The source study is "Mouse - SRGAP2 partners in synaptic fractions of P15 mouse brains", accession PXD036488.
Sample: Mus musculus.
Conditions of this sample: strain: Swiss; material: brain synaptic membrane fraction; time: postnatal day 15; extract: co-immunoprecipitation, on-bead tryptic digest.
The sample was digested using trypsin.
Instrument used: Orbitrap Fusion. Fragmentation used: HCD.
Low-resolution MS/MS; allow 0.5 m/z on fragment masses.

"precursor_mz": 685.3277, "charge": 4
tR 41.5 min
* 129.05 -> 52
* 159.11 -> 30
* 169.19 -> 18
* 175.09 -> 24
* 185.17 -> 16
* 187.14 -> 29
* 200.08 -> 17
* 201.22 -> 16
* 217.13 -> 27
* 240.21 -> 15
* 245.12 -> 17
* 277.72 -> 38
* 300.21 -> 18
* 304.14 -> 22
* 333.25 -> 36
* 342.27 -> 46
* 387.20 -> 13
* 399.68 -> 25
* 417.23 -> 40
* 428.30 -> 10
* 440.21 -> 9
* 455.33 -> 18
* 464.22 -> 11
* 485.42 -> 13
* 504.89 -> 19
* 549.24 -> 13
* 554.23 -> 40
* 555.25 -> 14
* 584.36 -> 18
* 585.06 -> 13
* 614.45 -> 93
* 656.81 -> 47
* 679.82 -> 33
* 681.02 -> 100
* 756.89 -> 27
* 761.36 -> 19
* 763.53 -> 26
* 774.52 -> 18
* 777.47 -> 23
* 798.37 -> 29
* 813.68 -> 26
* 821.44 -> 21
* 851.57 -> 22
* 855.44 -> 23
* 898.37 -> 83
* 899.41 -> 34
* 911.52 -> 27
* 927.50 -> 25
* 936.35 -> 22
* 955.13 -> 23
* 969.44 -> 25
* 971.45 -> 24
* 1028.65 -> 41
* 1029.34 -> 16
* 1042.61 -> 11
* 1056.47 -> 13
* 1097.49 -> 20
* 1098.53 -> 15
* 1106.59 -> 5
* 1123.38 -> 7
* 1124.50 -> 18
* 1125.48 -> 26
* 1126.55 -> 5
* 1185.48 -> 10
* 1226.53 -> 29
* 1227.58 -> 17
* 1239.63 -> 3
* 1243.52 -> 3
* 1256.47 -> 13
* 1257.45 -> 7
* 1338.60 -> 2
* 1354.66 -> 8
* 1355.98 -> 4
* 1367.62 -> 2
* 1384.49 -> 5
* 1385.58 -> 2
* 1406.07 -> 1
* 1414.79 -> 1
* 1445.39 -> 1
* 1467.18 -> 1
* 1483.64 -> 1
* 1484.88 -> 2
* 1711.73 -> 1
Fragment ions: 159.11 -> a2 | 169.19 -> b2-H2O | 175.09 -> y1 | 187.14 -> b2 | 277.72 -> y4(2+) | 300.21 -> b3 | 304.14 -> y2 | 342.27 -> y5(2+) | 399.68 -> y6(2+) | 417.23 -> y3 | 464.22 -> y7(2+) | 485.42 -> b9(2+) | 549.24 -> b10(2+) | 554.23 -> y4 | 681.02 -> precursor-H2O(4+) | 756.89 -> y12(2+) | 777.47 -> b14(2+) | 798.37 -> y6 | 821.44 -> y13(2+) | 851.57 -> y21(3+) | 898.37 -> b8 | 899.41 -> b8 M+1 | 927.50 -> y7 | 969.44 -> b9 | 971.45 -> b17(2+) | 1028.65 -> b18(2+) | 1056.47 -> y8 | 1097.49 -> b10 | 1098.53 -> b10 M+1 | 1185.48 -> y9 | 1226.53 -> b11 | 1227.58 -> b11 M+1 | 1239.63 -> y10-NH3 | 1256.47 -> y10 | 1257.45 -> y10 M+1 | 1354.66 -> b12 | 1367.62 -> y11-NH3 | 1384.49 -> y11 | 1385.58 -> y11 M+1
Leading candidate: DALVRDLDAQEKQAEEEDEHLER
Probability correct: 0.99
PTMs: none; Chemical formula: C112H180N34O46; Precursor error: +0.9 ppm; Intensity explained: 56%; Bond coverage: 17 of 22; Protein match: EH domain-binding protein 1 (Ehbp1, Q69ZW3); Organism: Mus musculus; Precursor neutral mass: 2737.282 Da